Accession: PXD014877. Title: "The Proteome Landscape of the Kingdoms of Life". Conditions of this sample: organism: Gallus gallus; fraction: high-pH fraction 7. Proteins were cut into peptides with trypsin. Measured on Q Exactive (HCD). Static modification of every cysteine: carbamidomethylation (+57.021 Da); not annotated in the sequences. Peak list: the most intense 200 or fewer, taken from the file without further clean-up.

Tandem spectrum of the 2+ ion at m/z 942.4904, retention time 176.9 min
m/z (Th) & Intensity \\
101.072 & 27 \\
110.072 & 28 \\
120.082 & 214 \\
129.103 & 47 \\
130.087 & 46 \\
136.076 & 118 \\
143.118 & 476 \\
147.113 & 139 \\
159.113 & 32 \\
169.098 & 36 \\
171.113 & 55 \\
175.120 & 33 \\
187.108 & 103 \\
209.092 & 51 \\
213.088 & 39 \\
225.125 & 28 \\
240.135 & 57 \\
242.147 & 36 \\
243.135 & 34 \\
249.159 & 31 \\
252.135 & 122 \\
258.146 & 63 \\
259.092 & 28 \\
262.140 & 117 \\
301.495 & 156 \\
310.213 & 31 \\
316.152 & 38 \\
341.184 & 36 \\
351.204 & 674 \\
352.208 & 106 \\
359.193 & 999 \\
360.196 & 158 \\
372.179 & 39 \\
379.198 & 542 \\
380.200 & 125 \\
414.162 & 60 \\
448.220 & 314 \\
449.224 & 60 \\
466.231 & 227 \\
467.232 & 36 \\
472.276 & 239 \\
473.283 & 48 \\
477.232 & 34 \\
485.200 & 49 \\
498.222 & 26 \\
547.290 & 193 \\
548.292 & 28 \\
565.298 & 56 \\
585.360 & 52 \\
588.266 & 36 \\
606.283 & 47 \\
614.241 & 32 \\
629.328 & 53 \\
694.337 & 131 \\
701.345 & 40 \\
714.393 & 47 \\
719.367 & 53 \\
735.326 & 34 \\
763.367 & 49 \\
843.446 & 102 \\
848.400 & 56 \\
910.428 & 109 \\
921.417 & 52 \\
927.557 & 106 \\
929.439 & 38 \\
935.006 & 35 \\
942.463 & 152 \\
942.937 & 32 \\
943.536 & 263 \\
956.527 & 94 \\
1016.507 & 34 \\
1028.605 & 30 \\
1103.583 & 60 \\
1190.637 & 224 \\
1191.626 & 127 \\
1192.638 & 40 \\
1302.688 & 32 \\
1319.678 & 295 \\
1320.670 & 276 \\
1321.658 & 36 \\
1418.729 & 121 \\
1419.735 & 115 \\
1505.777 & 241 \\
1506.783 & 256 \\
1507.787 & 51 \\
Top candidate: (pyro)-QPAVSVESFIEELLPDK
Match confidence: 90%
Competing matches: -
PTMs: cyclisation to pyroglutamate on the N-terminus
Precursor error: +5.2 ppm
Matched intensity: 81%
Bonds covered: 14 of 16
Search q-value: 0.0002
Organism: Gallus gallus
Matched peaks:
mz,ion
101.072,imm. Q
120.082,imm. F
129.103,y1-H2O
130.087,y1-NH3
143.118,int AV-CO
147.113,y1
159.113,int VS-CO
169.098,int PA
171.113,int AV
187.108,int VS
209.092,b2
213.088,int PD
225.125,int IE-H2O
240.135,int AVS-H2O
243.135,int IE
252.135,a3
258.146,int AVS
259.092,int EE
262.140,y2
316.152,int SVE
341.184,y3-H2O
351.204,a4
352.208,a4 13C
359.193,y3
360.196,y3 13C
372.179,int IEE
379.198,b4
380.200,b4 13C
448.220,b5-H2O
449.224,b5-H2O 13C
466.231,b5
467.232,b5 13C
472.276,y4
473.283,y4 13C
477.232,int ESFI
547.290,b6-H2O
548.292,b6-H2O 13C
565.298,b6
585.360,y5
694.337,b7
714.393,y6
763.367,b8-H2O
843.446,y7
910.428,b9-H2O
956.527,y8
1103.583,y9
1190.637,y10
1319.678,y11
1320.670,y11 13C
1418.729,y12
1419.735,y12 13C
1505.777,y13
1506.783,y13 13C
1507.787,y13 13C2